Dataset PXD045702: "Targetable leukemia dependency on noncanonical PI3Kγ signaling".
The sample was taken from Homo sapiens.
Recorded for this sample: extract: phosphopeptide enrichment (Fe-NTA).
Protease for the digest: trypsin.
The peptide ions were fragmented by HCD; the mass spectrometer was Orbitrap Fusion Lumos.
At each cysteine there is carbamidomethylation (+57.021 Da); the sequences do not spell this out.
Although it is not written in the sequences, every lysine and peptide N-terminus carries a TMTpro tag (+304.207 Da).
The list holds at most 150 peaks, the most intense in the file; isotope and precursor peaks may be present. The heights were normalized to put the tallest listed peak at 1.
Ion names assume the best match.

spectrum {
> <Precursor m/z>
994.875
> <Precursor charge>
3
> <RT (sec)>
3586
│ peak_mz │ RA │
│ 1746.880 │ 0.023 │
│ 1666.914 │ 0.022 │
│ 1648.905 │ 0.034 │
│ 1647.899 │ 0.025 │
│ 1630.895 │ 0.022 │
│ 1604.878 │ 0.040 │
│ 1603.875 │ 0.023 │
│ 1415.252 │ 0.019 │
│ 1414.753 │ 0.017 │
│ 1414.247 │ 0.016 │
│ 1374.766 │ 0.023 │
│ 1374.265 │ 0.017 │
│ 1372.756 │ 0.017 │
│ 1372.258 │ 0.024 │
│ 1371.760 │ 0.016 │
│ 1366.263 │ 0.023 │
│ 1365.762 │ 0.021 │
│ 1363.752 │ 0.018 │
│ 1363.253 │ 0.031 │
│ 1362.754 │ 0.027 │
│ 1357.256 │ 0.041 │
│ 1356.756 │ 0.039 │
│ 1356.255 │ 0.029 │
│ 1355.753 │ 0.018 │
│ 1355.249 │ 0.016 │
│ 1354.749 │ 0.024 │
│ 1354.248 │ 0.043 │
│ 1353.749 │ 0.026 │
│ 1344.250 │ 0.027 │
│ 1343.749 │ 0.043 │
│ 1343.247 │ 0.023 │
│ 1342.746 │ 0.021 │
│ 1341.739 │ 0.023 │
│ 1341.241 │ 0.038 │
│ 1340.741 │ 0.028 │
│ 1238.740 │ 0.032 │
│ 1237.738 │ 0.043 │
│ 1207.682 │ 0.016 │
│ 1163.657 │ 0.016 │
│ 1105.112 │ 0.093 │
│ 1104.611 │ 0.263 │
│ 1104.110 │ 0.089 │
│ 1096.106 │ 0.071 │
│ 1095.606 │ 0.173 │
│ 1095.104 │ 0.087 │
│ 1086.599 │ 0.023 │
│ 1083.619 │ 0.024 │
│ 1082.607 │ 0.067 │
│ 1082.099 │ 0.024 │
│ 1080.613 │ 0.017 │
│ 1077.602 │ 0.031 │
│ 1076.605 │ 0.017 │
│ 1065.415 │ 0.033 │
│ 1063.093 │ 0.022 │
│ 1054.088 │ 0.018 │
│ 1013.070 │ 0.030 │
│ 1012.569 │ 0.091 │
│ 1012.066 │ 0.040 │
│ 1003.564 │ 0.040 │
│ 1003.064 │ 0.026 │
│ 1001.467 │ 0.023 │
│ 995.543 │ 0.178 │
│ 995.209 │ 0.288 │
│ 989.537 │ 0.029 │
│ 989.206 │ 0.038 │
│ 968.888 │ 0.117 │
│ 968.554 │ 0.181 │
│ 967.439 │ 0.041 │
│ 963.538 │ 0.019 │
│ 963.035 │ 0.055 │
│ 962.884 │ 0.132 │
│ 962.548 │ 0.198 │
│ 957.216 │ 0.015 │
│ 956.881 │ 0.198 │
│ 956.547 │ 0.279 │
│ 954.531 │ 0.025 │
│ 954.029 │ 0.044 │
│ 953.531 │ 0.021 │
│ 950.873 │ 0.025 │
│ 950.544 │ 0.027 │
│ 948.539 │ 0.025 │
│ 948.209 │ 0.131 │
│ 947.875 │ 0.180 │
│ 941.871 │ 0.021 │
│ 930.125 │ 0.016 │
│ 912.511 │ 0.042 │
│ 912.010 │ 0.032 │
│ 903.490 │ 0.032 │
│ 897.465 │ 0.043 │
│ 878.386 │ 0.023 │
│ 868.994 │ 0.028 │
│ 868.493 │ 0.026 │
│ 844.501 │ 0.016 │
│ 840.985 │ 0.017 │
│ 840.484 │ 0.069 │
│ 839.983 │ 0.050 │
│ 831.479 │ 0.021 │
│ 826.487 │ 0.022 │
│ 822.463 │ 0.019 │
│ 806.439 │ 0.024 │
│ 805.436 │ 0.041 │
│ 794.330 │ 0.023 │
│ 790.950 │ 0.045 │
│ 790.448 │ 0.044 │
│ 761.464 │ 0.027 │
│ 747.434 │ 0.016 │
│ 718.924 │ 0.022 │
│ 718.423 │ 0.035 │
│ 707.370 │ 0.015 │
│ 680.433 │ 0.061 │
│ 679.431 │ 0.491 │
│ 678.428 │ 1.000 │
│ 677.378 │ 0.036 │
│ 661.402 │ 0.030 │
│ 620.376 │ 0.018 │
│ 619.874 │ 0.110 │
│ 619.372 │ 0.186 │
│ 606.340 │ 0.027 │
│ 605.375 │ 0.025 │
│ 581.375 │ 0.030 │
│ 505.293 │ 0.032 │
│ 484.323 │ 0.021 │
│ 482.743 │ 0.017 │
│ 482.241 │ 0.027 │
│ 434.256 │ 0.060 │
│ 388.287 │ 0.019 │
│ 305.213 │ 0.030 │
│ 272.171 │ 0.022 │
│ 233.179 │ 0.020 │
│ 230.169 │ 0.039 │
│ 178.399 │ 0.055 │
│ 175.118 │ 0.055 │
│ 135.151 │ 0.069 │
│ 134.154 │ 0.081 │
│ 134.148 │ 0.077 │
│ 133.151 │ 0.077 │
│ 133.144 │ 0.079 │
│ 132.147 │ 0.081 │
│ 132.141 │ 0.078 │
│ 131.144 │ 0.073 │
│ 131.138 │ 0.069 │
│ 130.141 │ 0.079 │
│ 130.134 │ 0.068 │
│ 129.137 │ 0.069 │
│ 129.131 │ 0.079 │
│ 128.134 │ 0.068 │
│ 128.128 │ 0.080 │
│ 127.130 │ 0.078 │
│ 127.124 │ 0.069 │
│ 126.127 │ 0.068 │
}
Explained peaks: 175.118 (y1 +R); 484.323 (y4 +PLV); 581.375 (y5 +P); 678.428 (y6 +P); 434.256 (b1 +E); 505.293 (b2 +A); 606.340 (b3 +T); 677.378 (b4 +A); 805.436 (b5 +Q); 1237.738 (b6 +K); 619.372 (b6++); 718.423 (b8++ +PT); 790.448 (b10++ +GS); 839.983 (b11++ +V); 868.493 (b12++ +G); 912.010 (b13++ +S); 1012.066 (b15++ +TV); 661.402 (y6-NH3); 761.464 (y7-H3PO4); 1647.899 (y17-H3PO4); 903.490 (b13-NH3++); 953.531 (b14-H2O++); 954.029 (b14-NH3++); 1003.064 (b15-H2O++); 1104.110 (b17-H3PO4++); 989.206 (precursor-NH3+++); 305.213 (whole tag); 126.127 (tag reporter); 127.124 (tag reporter); 127.130 (tag reporter); 128.128 (tag reporter); 128.134 (tag reporter); 129.131 (tag reporter); 129.137 (tag reporter); 130.134 (tag reporter); 130.141 (tag reporter); 131.138 (tag reporter); 131.144 (tag reporter); 132.141 (tag reporter); 132.147 (tag reporter); 133.144 (tag reporter); 133.151 (tag reporter); 134.148 (tag reporter); 134.154 (tag reporter); 135.151 (tag reporter); 619.874 (b6++ isotope); 620.376 (b6++ 2nd isotope); 679.431 (y6 isotope); 680.433 (y6 2nd isotope); 718.924 (b8++ isotope); 790.950 (b10++ isotope); 806.439 (b5 isotope); 840.484 (b11++ isotope); 840.985 (b11++ 2nd isotope); 868.994 (b12++ isotope); 912.511 (b13++ isotope); 954.531 (b14-NH3++ isotope); 989.537 (precursor-NH3+++ isotope); 1003.564 (b15-H2O++ isotope); 1012.569 (b15++ isotope); 1013.070 (b15++ 2nd isotope); 1238.740 (b6 isotope); 1648.905 (y17-H3PO4 isotope)
Sequence: EATAQKPTGSVGSTVTT(+79.97)PPPLVR
Assignment confidence: 0.75
Other candidates: EATAQKPTGSVGST(+79.97)VTTPPPLVR, 0.15; EATAQKPTGSVGSTVT(+79.97)TPPPLVR, 0.05
The site of the modification is ambiguous.
From protein: Transcriptional repressor p66-alpha (GATAD2A, Q86YP4)
Location: 173-195
Organism: Homo sapiens
Neutral mass: 2981.603 Da